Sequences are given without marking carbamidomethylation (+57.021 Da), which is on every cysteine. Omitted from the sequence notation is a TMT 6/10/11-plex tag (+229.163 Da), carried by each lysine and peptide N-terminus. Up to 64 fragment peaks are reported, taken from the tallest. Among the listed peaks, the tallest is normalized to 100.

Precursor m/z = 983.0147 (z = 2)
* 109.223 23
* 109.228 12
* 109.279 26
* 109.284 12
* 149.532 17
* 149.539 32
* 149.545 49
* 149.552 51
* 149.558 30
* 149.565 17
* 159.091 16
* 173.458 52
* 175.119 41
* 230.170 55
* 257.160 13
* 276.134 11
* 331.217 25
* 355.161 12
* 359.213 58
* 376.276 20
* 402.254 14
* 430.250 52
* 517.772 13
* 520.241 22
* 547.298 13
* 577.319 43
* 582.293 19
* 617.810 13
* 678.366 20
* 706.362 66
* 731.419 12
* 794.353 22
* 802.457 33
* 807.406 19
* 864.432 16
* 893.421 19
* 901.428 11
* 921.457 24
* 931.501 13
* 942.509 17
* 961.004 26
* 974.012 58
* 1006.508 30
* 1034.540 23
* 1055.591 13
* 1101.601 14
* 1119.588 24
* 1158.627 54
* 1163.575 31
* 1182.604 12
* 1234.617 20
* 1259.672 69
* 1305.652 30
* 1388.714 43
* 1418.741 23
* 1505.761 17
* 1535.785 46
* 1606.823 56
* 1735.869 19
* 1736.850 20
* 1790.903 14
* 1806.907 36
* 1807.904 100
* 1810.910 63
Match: EAFETGGLEAALSWVR
Posterior probability: 99%
Modifications: only the fixed ones; Elemental formula: C86[13C]4H138N21[15N]O27; Calculated mass: 1964.0206 Da; Intensity explained: 55%; Bond coverage: 14 of 15; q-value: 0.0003; Taxon: Homo sapiens; Neutral mass: 1964.015 Da; Order taken from the database: W14-V15
Ion assignments:
* 175.119 = y1
* 547.298 = y4
* 731.419 = y6
* 802.457 = y7
* 931.501 = y8
* 1101.601 = y10
* 1158.627 = y11
* 1259.672 = y12
* 1388.714 = y13
* 1535.785 = y14
* 1606.823 = y15
* 359.213 = b1
* 430.250 = b2
* 577.319 = b3
* 706.362 = b4
* 807.406 = b5
* 864.432 = b6
* 921.457 = b7
* 1034.540 = b8
* 1163.575 = b9
* 1234.617 = b10
* 1305.652 = b11
* 1418.741 = b12
* 1505.761 = b13
* 1790.903 = b15
* 257.160 = y2-NH3
* 331.217 = a1
* 402.254 = a2
* 678.366 = a4
* 974.012 = precursor-H2O^2
* 159.091 = Imm-W
* 230.170 = cleaved tag

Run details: Derived from Homo sapiens. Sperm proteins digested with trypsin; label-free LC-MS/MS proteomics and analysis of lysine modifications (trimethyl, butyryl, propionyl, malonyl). Conditions of this sample: material: sperm from semen; clinical group: normal. Peptides were produced with trypsin as the protease. Mass spectrometer Orbitrap Fusion, fragmentation HCD.